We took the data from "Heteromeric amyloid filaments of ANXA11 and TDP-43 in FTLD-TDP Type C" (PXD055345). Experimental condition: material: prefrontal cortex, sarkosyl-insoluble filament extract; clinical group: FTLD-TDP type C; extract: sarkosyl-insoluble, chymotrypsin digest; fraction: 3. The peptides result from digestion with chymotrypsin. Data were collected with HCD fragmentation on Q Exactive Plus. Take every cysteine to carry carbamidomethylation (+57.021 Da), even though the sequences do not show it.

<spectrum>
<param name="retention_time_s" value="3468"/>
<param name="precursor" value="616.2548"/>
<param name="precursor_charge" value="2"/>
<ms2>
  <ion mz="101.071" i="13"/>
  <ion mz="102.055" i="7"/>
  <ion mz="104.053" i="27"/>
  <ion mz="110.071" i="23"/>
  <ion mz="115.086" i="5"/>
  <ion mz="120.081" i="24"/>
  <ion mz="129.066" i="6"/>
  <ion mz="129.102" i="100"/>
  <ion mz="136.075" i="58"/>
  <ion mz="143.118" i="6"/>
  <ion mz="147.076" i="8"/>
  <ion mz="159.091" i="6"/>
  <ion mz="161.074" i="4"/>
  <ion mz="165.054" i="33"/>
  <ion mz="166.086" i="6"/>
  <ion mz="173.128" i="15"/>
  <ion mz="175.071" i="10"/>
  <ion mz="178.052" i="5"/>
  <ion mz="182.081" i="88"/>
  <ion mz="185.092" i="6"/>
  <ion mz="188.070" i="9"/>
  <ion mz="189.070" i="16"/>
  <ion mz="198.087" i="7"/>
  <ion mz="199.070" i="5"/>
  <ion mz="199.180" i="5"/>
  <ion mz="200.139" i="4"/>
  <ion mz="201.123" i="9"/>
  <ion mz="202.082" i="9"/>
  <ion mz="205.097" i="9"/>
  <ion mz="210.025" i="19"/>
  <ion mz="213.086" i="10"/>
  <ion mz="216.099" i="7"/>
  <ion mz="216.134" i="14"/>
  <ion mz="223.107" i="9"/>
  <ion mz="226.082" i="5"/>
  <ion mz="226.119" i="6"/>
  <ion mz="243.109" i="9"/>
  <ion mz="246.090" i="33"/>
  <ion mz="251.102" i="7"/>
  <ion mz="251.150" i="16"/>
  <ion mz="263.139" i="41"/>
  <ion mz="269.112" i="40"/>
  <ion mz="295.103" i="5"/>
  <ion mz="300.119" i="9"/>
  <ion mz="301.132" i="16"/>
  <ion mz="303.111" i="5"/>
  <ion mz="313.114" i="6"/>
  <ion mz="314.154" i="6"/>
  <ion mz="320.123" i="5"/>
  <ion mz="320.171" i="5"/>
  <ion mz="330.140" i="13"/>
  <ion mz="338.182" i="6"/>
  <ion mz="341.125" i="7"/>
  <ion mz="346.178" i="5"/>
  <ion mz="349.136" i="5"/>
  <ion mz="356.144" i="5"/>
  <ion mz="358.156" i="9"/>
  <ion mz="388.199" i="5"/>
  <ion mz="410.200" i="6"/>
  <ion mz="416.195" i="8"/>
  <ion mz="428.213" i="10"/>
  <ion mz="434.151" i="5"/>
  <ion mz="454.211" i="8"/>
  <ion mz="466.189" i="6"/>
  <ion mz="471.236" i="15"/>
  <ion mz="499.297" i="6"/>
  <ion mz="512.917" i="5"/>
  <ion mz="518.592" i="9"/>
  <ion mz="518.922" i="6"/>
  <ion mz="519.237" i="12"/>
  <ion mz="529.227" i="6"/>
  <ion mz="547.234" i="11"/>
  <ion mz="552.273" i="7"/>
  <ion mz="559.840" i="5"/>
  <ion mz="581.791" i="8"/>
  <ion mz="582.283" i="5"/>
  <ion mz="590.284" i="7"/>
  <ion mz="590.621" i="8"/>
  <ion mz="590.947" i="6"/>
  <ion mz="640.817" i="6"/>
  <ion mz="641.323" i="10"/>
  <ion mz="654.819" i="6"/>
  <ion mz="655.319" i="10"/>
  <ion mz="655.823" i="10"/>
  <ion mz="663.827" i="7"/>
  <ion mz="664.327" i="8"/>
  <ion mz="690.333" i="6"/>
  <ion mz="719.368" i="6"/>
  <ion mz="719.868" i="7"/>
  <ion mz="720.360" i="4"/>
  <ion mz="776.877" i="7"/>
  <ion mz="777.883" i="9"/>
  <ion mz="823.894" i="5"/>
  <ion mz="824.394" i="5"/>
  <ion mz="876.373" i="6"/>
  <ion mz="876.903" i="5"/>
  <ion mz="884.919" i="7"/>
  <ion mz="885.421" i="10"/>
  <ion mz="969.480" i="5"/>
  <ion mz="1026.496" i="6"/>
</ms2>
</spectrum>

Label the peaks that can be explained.
101.07 → immonium Q
104.05 → immonium M
136.08 → immonium Y
161.07 → a2
182.08 → y1
189.07 → b2
246.09 → b3
251.10 → y2-H2O
269.11 → y2
303.11 → int GGMG
330.14 → int SNQ
356.14 → y3
434.15 → b5
466.19 → y4-H2O
519.24 → a6
529.23 → b6-H2O
547.23 → b6
876.37 → b9

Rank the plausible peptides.
- MGGMGLSNQSSY, confident, 99%

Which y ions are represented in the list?
y1, y2 and y3.

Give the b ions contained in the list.
b2, b3, b5, b6 and b9.

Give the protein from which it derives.
Heterogeneous nuclear ribonucleoprotein H (HNRNPH1, P31943), residues 397 to 408 (shared; other genes: 1).